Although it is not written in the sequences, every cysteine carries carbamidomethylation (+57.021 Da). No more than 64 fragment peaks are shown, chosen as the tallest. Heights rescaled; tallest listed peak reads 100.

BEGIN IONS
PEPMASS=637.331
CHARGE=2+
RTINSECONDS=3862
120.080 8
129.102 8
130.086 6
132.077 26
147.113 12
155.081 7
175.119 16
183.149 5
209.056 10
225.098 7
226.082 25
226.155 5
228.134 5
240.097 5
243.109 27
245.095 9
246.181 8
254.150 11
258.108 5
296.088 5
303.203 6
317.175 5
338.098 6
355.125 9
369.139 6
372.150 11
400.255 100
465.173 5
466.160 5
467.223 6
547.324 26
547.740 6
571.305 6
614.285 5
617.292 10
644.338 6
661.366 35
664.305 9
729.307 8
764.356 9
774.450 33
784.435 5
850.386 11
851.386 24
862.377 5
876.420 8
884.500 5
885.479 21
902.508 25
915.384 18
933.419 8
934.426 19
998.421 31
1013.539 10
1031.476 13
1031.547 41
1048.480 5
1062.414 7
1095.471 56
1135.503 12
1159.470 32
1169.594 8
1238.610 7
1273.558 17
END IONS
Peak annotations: 147.113 = y1+ +K, 246.181 = y2+ +V, 303.203 = y3+ +G, 400.255 = y4+ +P, 547.324 = y5+ +F, 661.366 = y6+ +N, 774.450 = y7+ +L, 902.508 = y8+ +Q, 1031.547 = y9+ +E, 243.109 = b2+ +NQ, 372.150 = b3+ +E, 129.102 = y1-H2O+, 130.086 = y1-NH3+, 644.338 = y6-NH3+, 885.479 = y8-NH3+, 1013.539 = y9-H2O+, 571.305 = y10-H2O++, 225.098 = b2-H2O+, 226.082 = b2-NH3+, 355.125 = b3-NH3+, 155.081 = int PG, 228.134 = int LN, 240.097 = int QE-H2O, 254.150 = int PGV, 258.108 = int QE, 120.080 = immonium F
Assignment: NQEQLNFPGVK 99%
Calculated monoisotopic mass: 1272.6463 Da; Matched intensity: 51%; Bonds covered: 9 of 10; Observed mass: 1272.647 Da; Specificity: one end was not made by the enzyme; Residues the ladder does not order: N1-Q2

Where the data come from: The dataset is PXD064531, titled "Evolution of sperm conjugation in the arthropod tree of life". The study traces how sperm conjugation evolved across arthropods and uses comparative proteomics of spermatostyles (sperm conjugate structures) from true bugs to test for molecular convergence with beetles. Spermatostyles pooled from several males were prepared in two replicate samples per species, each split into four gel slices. Sample details: organism: Cuerna striata; material: spermatostyles (pooled from several males); extract: SDS-PAGE gel slice, in-gel tryptic digest; fraction: gel slice 2. Proteolytic enzyme: trypsin. The measurements were made on Orbitrap Fusion Lumos.